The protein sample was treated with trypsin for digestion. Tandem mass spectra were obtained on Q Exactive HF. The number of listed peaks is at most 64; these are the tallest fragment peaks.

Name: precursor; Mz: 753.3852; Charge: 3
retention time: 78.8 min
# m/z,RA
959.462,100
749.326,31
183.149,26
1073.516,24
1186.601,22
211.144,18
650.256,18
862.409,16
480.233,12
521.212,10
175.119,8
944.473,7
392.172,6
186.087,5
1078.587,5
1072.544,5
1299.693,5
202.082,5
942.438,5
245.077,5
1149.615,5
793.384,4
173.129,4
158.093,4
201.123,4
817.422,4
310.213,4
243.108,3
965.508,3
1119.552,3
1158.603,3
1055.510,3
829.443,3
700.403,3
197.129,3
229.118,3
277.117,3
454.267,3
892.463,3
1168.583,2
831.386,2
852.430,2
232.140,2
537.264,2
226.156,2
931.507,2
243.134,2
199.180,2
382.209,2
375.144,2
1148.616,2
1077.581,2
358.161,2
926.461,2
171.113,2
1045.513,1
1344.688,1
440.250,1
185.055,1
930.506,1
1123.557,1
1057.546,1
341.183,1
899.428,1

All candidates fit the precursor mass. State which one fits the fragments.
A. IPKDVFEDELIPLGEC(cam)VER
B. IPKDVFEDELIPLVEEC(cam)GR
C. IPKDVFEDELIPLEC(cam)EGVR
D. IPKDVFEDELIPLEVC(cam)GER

Option B, IPKDVFEDELIPLVEEC(cam)GR.

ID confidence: confident
Peak annotations:
m/z 959.462: y8
m/z 749.326: y6
m/z 183.149: a2
m/z 1073.516: b9
m/z 1186.601: b10
m/z 211.144: b2
m/z 650.256: y5
m/z 862.409: y7
m/z 480.233: y8(2+)
m/z 521.212: y4
m/z 175.119: y1
m/z 944.473: b8
m/z 392.172: y3
m/z 1072.544: y9
m/z 1299.693: b11
m/z 942.438: y8-NH3
m/z 245.077: internal ED
m/z 158.093: y1-NH3
m/z 201.123: internal VE-CO
m/z 310.213: internal PLV
m/z 1158.603: a10
m/z 1055.510: b9-H2O
m/z 829.443: b7
m/z 700.403: b6
m/z 229.118: internal VE
m/z 277.117: internal FE
m/z 454.267: b4
m/z 1168.583: b10-H2O
m/z 232.140: y2
m/z 537.264: b9(2+)
m/z 226.156: internal PK
m/z 243.134: internal EL
m/z 375.144: y3-NH3
m/z 358.161: internal DEL
m/z 926.461: b8-H2O
m/z 440.250: internal PKDV
m/z 341.183: internal PKD